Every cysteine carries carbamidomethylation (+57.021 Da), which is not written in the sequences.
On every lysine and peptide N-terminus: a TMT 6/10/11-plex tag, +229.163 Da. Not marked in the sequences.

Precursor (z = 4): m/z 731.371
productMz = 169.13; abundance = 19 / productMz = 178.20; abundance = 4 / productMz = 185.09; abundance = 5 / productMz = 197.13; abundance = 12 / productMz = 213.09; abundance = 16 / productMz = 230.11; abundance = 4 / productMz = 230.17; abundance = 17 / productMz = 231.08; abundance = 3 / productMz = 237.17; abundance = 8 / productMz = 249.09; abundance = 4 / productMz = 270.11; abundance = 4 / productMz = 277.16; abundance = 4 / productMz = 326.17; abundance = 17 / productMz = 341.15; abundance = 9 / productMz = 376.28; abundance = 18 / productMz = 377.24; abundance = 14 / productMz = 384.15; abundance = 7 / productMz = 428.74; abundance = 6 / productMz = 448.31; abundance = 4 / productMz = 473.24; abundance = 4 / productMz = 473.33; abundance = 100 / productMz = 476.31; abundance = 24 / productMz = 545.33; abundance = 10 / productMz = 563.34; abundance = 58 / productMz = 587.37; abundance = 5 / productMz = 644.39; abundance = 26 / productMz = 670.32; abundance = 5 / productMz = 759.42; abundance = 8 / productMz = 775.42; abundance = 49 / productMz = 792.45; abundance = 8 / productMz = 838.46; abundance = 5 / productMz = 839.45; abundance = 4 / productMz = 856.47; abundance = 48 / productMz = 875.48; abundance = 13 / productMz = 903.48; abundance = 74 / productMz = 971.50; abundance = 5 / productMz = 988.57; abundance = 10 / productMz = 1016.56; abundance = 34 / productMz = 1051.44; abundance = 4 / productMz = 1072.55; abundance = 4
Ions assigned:
376.28,y1+
473.33,y2+
237.17,y2++
587.37,y3+
644.39,y4+
759.42,y5+
856.47,y6+
428.74,y6++
971.50,y7+
1072.55,y8+
377.24,b1+
476.31,b2+
563.34,b3+
775.42,b5+
903.48,b6+
1016.56,b7+
838.46,y6-H2O+
839.45,y6-NH3+
545.33,b3-H2O+
448.31,a2+
875.48,a6+
988.57,a7+
169.13,internal PV-CO
185.09,internal SP
197.13,internal PV
213.09,internal PD
231.08,internal TM[+15.9949]-H2O
249.09,internal TM[+15.9949]
270.11,internal PDG
326.17,internal PVE
341.15,internal PDQ
384.15,internal PDGN
473.24,internal PVEF
230.17,intact tag
Peptide: FVSPDQLPVEFGGTM[+15.9949]TDPDGNPK
Match confidence: 99%
Could also be: none
Elemental formula: C124[13C]8H202N28[15N]2O42S; Matched intensity: 96%; Bonds covered: 14 of 22; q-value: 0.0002; Species: Mus musculus; Neutral mass: 2921.455 Da; Residues whose order the peaks leave open: P4-D5, P8-M15

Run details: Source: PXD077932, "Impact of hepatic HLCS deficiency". Taxonomy: Mus musculus. Proteolysis was carried out with trypsin. Instrument: Orbitrap Fusion Lumos; fragmentation: HCD.